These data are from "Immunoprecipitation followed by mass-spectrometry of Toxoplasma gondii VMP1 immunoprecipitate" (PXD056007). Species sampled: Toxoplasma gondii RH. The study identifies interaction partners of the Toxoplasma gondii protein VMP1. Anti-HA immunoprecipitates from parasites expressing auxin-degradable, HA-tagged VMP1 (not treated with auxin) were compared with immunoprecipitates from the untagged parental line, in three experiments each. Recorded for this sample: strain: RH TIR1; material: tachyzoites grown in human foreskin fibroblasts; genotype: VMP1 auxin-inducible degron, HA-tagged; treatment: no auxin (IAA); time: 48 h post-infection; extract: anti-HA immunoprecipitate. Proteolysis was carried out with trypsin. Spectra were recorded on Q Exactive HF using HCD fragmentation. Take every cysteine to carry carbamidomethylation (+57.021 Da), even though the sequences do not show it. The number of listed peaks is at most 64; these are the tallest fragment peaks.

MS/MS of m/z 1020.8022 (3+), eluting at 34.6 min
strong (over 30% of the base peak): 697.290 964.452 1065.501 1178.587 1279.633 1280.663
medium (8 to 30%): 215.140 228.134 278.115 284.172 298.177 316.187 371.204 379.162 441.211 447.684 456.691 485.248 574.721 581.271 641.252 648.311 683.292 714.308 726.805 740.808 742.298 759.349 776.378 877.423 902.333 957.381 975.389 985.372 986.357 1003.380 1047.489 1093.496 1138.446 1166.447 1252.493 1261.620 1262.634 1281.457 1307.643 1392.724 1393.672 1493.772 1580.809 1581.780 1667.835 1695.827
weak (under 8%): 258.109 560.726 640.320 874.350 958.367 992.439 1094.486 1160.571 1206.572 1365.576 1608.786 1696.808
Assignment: not identified